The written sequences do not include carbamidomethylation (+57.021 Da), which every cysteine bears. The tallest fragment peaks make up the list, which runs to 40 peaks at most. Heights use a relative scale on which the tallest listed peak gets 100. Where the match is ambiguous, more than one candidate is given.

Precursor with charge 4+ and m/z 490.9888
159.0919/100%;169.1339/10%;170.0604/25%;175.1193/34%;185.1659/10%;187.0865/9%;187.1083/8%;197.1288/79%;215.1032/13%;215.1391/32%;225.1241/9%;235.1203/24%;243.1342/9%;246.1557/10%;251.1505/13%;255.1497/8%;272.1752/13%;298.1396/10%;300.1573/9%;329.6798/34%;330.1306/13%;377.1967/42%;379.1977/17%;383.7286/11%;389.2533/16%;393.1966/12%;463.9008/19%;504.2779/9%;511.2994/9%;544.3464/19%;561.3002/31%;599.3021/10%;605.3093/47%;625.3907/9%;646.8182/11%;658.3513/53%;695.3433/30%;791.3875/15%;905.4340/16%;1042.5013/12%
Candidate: ELVDDPHLHNWLDMAR (very high, 99%)
Modified residues: none; Calculated monoisotopic mass: 1959.9261 Da; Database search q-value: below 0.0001; Taxon: Paracoccus denitrificans; Precursor neutral mass: 1959.926 Da
Annotation: immonium W = 159.09 | y1 = 175.12 | internal VD-28 = 187.11 | internal VD = 215.10 | a2 = 215.14 | b2-18 = 225.12 | internal PH = 235.12 | b2 = 243.13 | y2 = 246.16 | internal HL = 251.15 | internal VDD = 330.13 | y3 = 377.20 | y11^3 = 463.90 | internal PHLHN = 599.30 | y5 = 605.31 | y10^2 = 646.82 | y11^2 = 695.34 | y6 = 791.39 | y7 = 905.43 | y8 = 1042.50
Another precursor seems to contribute: WLKPVWPGDTLR/3 at m/z 489.94, with y3 = 389.25 | y4 = 504.28 | y5 = 561.30 | y6 = 658.35

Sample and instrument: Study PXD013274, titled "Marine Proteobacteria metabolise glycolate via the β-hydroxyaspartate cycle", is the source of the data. The specimen is from Paracoccus denitrificans PD1222. The study asks how marine Proteobacteria assimilate glyoxylate derived from glycolate, and proposes the β-hydroxyaspartate cycle. The proteome of Paracoccus denitrificans grown on glycolate was compared with growth on succinate, with four replicate cultures per carbon source. Sample conditions: strain: PD1222; material: cells; time: mid-exponential phase; extract: SDS lysate, tryptic peptides (SP3). The peptides result from digestion with trypsin. Acquisition instrument: Q Exactive.